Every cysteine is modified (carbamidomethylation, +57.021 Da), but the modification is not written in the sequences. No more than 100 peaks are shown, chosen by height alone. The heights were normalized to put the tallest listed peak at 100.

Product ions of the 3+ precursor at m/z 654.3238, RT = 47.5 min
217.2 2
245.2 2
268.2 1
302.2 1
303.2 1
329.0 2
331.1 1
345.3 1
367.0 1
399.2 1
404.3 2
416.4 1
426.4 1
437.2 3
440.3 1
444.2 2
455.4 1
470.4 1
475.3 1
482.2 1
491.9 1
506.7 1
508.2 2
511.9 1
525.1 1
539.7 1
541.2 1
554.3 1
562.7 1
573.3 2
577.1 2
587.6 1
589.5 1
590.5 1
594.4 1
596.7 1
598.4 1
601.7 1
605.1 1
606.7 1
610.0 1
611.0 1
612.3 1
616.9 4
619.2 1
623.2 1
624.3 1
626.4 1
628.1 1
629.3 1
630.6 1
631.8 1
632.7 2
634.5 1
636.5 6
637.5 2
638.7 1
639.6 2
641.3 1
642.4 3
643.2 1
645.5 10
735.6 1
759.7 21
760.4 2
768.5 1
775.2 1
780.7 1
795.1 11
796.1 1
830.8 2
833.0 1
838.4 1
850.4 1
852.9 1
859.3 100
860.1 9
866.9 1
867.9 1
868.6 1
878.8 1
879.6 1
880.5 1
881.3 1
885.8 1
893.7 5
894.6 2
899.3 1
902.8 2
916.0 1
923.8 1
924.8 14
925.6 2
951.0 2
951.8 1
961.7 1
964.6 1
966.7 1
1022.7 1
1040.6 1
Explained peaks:
- 759.7: y12^2+
- 795.1: y13^2+ +A
- 830.8: y14^2+ +A
- 859.3: y15^2+ +G
- 573.3: y15^3+
- 924.8: y16^2+ +M
- 616.9: y16^3+
- 645.5: y10-H2O^2+
- 636.5: b7-H2O
- 637.5: b7-H2O 13C
Peptide matches:
  IMGAAPISEEERENMKR, probability 99%
Elemental formula: C80H137N25O28S2
Monoisotopic mass: 1959.9506 Da
Error: -0.5 ppm
Explained intensity: 62%
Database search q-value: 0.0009
Protein's organism: Staphylococcus aureus
Neutral mass: 1959.950 Da
Stretches of unproven order: P6-R17

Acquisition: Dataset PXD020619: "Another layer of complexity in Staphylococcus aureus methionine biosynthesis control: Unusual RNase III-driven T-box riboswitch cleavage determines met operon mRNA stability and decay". Biological source: Staphylococcus aureus subsp. aureus str. Newman. Protease: trypsin. Tandem mass spectra were obtained by CID. Fragment tolerance: 0.5 m/z.